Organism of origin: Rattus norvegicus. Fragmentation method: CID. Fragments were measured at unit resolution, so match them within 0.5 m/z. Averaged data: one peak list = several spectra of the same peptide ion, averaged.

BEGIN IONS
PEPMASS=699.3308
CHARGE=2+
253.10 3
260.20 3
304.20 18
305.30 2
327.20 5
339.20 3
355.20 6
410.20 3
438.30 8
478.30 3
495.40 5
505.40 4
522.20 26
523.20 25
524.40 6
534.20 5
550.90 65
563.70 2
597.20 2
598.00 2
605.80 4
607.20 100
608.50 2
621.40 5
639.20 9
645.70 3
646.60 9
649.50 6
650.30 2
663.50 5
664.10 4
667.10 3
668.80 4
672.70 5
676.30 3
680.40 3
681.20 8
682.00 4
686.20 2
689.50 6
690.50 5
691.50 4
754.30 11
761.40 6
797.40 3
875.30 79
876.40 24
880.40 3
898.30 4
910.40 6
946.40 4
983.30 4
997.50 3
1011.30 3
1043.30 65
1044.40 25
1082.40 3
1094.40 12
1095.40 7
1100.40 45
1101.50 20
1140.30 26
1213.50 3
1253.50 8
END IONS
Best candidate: ALLGPAPEDDDER
How sure: 0.99
PTMs: none
Formula: C58H92N16O24
Calculated monoisotopic mass: 1396.6470 Da
Share of listed intensity explained: 69%
Backbone bonds with an ion: 7 of 12
Protein match: KIF-binding protein (Kifbp, Q4G074)
Location: 48-60
Species: Rattus norvegicus
Stretches of unproven order: A1-L2, P7-D9, E12-R13
Identified fragments:
* 304.20 = y2
* 327.20 = a4
* 355.20 = b4
* 438.30 = y7++
* 505.40 = b6-H2O
* 522.20 = y9++
* 534.20 = y4
* 550.90 = y10++
* 607.20 = y11++
* 875.30 = y7
* 876.40 = y7 isotope
* 946.40 = y8
* 1043.30 = y9
* 1044.40 = y9 isotope
* 1082.40 = y10-H2O
* 1094.40 = b11
* 1095.40 = b11 isotope
* 1100.40 = y10
* 1101.50 = y10 isotope
* 1213.50 = y11